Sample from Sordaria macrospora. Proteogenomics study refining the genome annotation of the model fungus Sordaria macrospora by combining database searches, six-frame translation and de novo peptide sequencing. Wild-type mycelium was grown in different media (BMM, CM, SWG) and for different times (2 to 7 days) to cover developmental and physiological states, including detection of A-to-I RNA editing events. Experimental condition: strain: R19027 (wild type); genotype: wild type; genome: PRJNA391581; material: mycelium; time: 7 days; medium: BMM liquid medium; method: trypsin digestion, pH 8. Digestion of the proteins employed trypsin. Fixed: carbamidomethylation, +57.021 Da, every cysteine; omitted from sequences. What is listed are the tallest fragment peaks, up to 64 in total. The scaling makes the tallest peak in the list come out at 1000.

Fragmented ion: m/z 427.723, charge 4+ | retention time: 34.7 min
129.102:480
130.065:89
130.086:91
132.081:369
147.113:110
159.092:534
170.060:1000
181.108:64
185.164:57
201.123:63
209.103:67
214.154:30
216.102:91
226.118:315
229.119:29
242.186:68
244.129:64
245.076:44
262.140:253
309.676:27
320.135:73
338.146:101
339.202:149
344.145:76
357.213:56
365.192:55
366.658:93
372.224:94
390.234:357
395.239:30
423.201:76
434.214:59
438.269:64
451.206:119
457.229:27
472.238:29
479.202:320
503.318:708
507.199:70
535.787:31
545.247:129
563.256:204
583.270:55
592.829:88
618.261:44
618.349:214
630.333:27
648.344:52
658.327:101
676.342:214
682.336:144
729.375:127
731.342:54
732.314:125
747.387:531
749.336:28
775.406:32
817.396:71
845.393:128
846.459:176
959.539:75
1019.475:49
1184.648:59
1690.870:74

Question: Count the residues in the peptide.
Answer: 14 residues long.

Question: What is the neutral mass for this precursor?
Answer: From (m/z − 1.00728) × 4 we get 1706.863 Da.

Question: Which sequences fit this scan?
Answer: WEAHPQIVEDLKDK
Est. probability: 99%

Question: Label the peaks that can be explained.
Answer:
147.113  y1
262.140  y2
390.234  y3
503.318  y4
618.349  y5
309.676  y5^2+
747.387  y6
846.459  y7
959.539  y8
1184.648  y10
592.829  y10^2+
749.336  b6
129.102  y1-18
130.086  y1-17
244.129  y2-18
372.224  y3-18
729.375  y6-18
365.192  y6-18^2+
535.787  y9-17^2+
732.314  b6-17
366.658  b6-17^2+
845.393  b7-17
423.201  b7-17^2+
472.238  b8-18^2+
181.108  int AH-28
201.123  int VE-28
209.103  int AH
226.118  int PQ
229.119  int VE
242.186  int LK
245.076  int ED
320.135  int EAH-18
338.146  int EAH
339.202  int PQI
344.145  int VED
357.213  int DLK
434.214  int AHPQ
438.269  int PQIV
457.229  int IVED
682.336  int PQIVED
159.092  imm(W)

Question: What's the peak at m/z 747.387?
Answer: The peak at m/z 747.387 is y6: the last 6 residues (EDLKDK), charge 1+.

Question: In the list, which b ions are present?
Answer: b6.

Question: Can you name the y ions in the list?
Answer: y1, y2, y3, y4, y5, y6, y7, y8 and y10.